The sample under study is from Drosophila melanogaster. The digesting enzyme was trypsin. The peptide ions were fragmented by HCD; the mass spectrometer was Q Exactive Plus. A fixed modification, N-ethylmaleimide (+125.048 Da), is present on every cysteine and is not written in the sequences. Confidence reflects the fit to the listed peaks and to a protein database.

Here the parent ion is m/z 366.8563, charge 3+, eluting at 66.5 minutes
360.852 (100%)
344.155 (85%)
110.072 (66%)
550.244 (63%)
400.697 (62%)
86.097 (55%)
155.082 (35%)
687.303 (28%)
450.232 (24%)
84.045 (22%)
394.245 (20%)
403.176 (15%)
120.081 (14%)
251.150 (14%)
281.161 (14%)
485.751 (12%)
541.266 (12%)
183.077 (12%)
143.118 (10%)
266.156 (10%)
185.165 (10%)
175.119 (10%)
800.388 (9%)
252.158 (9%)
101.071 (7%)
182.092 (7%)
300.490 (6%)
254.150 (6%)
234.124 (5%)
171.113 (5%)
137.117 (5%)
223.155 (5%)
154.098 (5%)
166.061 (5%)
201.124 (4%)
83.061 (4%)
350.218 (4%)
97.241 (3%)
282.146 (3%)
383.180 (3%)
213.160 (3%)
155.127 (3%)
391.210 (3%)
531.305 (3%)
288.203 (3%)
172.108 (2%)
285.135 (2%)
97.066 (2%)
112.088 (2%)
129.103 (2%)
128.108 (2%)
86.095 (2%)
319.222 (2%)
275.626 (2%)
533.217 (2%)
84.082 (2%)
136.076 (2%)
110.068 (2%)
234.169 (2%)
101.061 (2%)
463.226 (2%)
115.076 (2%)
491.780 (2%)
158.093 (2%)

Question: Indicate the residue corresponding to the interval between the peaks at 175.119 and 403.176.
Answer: It works out to 228.057, which fits cysteine (C) with N-ethylmaleimide (residue mass 228.057).

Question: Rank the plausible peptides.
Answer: {"QAVLHFCR": 0.99}

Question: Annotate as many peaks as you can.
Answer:
- 175.119: y1
- 403.176: y2
- 550.244: y3
- 275.626: y3++
- 687.303: y4
- 344.155: y4++
- 800.388: y5
- 400.697: y5++
- 450.232: y6++
- 300.490: y6+++
- 485.751: y7++
- 158.093: y1-NH3
- 533.217: y3-NH3
- 182.092: b2-H2O
- 183.077: b2-NH3
- 281.161: b3-H2O
- 282.146: b3-NH3
- 394.245: b4-H2O
- 531.305: b5-H2O
- 266.156: b5-H2O++
- 101.071: a1
- 172.108: a2
- 360.852: p-H2O+++
- 143.118: int. AV-CO
- 171.113: int. AV
- 185.165: int. VL-CO
- 213.160: int. VL
- 223.155: int. LH-CO
- 251.150: int. LH
- 285.135: int. HF
- 350.218: int. VLH
- 84.045: imm Q-NH3
- 86.097: imm L/I
- 110.072: imm H
- 112.088: imm R-NH3
- 120.081: imm F